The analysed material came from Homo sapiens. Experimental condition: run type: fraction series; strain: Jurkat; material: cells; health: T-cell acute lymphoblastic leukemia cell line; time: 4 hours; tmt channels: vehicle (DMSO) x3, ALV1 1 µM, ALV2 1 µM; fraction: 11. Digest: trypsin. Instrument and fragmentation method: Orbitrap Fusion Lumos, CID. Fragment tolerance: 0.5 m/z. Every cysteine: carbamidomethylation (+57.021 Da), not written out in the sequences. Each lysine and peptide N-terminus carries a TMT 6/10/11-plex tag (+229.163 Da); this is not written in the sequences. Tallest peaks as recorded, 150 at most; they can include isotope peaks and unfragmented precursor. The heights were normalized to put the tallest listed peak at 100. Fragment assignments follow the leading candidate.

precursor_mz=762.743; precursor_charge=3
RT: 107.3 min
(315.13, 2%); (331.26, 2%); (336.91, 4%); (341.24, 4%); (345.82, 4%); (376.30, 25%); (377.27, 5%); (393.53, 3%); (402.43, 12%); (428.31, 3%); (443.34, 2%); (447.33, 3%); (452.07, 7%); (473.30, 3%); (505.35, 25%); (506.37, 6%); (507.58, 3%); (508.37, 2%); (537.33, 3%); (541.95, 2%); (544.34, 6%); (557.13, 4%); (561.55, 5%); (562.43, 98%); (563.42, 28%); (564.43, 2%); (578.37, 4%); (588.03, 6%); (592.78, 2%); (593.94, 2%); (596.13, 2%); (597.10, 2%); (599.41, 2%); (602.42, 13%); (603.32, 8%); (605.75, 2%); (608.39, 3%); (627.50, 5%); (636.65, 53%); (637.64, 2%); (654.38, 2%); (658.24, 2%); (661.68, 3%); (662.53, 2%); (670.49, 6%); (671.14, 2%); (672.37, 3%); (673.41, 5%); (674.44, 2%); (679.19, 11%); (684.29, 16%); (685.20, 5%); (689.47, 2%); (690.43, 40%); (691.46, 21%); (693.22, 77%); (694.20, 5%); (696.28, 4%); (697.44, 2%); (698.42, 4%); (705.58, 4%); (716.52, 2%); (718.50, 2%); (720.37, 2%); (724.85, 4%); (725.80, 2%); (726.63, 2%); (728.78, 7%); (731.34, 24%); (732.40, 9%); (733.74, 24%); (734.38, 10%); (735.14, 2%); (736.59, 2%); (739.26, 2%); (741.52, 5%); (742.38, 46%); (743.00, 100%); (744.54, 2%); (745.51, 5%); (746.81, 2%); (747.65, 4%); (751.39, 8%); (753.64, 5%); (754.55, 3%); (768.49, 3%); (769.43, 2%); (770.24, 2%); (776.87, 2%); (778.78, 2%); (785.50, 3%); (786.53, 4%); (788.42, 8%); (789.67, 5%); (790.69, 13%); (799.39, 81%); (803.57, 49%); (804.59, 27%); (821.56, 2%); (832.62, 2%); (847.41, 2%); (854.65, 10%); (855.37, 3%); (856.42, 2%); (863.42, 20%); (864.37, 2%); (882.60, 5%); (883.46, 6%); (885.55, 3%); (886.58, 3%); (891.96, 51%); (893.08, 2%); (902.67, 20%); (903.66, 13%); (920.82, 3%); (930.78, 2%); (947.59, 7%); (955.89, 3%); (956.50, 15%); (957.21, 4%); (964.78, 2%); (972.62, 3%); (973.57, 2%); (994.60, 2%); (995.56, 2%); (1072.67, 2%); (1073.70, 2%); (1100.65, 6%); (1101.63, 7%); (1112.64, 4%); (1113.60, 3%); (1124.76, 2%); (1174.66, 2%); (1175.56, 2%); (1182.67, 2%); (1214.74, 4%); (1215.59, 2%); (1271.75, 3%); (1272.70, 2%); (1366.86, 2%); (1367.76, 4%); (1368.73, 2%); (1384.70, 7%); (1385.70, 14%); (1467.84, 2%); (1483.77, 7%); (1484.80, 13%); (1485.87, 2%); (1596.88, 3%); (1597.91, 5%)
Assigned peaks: 376.30 y1 +K, 505.35 y2 +E, 562.43 y3 +G, 690.43 y4 +Q, 803.57 y5 +L, 402.43 y5 2+, 902.67 y6 +V, 1072.67 y8 +GL, 593.94 y9 2+ +N, 473.30 b2 +GW, 602.42 b3 +E, 731.34 b4 +E, 788.42 b5 +G, 972.62 b7 +PS, 1100.65 b8 +Q, 1214.74 b9 +N, 1271.75 b10 +G, 636.65 b10 2+, 1384.70 b11 +L, 693.22 b11 2+, 1483.77 b12 +V, 742.38 b12 2+, 1596.88 b13 +L, 799.39 b13 2+, 863.42 b14 2+ +Q, 544.34 y3-H2O, 673.41 y4-NH3, 785.50 y5-H2O, 786.53 y5-NH3, 377.27 y1 13C, 506.37 y2 13C, 563.42 y3 13C, 674.44 y4-NH3 13C, 691.46 y4 13C, 732.40 b4 13C, 804.59 y5 13C, 903.66 y6 13C, 973.57 b7 13C, 1215.59 b9 13C, 1272.70 b10 13C
Best candidate: GWEEGPSQNGLVLQGEK 99%
Modifications: only the fixed ones | Calculated monoisotopic mass: 2285.2058 Da | Backbone bonds with an ion: 14 of 16 | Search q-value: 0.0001 | Protein match: Protein FAM193B (FAM193B, Q96PV7) | Protein's organism: Homo sapiens | Observed mass: 2285.207 Da | Residues the ladder does not order: G1-W2, P6-S7